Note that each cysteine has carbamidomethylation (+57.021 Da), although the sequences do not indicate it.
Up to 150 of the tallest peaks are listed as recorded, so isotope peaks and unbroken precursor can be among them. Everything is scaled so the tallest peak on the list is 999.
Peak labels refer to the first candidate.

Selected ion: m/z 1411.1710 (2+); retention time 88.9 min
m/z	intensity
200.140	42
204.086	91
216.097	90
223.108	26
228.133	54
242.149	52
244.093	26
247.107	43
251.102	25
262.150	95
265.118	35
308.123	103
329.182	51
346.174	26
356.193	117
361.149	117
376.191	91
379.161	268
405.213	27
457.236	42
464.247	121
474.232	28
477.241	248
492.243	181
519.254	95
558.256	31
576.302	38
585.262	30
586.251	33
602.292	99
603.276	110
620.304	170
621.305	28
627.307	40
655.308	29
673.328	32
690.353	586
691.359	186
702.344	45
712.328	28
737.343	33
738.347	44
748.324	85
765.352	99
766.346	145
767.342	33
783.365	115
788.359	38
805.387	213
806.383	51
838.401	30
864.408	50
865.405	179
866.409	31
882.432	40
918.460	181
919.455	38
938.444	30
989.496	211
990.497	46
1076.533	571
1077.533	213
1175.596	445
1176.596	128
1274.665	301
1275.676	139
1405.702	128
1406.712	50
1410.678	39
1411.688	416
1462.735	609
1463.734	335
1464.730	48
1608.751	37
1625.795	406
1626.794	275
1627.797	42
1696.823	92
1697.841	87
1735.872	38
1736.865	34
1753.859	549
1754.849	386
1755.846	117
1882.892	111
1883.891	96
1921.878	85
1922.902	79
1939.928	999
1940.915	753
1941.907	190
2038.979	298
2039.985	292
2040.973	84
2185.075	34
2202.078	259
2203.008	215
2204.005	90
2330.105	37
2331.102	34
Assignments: {"262.150": "y2 +SR", "376.191": "y3 +N", "477.241": "y4 +T", "576.302": "y5 +V", "690.353": "y6 +N", "805.387": "y7 +D", "918.460": "y8 +L", "989.496": "y9 +A", "1076.533": "y10 +S", "1175.596": "y11 +V", "1274.665": "y12 +V", "1405.702": "y13 +M", "1462.735": "y14 +G", "1625.795": "y15 +Y", "1696.823": "y16 +A", "1753.859": "y17 +G", "1882.892": "y18 +E", "1939.928": "y19 +G", "2038.979": "y20 +V", "2330.105": "y22 +QY", "265.118": "b2 +YT", "379.161": "b3 +N", "492.243": "b4 +L", "620.304": "b5 +Q", "783.365": "b6 +Y", "882.432": "b7 +V", "673.328": "y6-NH3", "788.359": "y7-NH3", "1608.751": "y15-NH3", "1921.878": "y19-H2O", "247.107": "b2-H2O", "361.149": "b3-H2O", "474.232": "b4-H2O", "602.292": "b5-H2O", "603.276": "b5-NH3", "765.352": "b6-H2O", "766.346": "b6-NH3", "865.405": "b7-NH3", "464.247": "a4", "200.140": "internal-NL-CO", "216.097": "internal-TN", "228.133": "internal-NL", "242.149": "internal-LQ", "244.093": "internal-GEG", "329.182": "internal-TNL", "356.193": "internal-NLQ", "405.213": "internal-LQY", "457.236": "internal-TNLQ", "519.254": "internal-NLQY", "621.305": "b5+i", "691.359": "y6+i", "767.342": "b6-NH3+i", "866.409": "b7-NH3+i", "990.497": "y9+i", "1077.533": "y10+i", "1176.596": "y11+i", "1275.676": "y12+i", "1406.712": "y13+i", "1463.734": "y14+i", "1464.730": "y14+2i", "1626.794": "y15+i", "1627.797": "y15+2i", "1697.841": "y16+i", "1754.849": "y17+i", "1755.846": "y17+2i", "1883.891": "y18+i", "1940.915": "y19+i", "1941.907": "y19+2i", "2039.985": "y20+i", "2040.973": "y20+2i", "2331.102": "y22+i"}
Top candidate: YTNLQYVGEGAYGMVVSALDNVTNSR, probability 0.99
Error: -4.0 ppm
Backbone bonds with an ion: 23 of 25
Measured neutral mass: 2820.327 Da
Residues the ladder does not order: Y1-T2, S25-R26

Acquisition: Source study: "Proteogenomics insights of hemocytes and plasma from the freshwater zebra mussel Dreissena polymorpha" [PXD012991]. Biological source: Dreissena polymorpha. Digested with trypsin. Spectrometer: Q Exactive.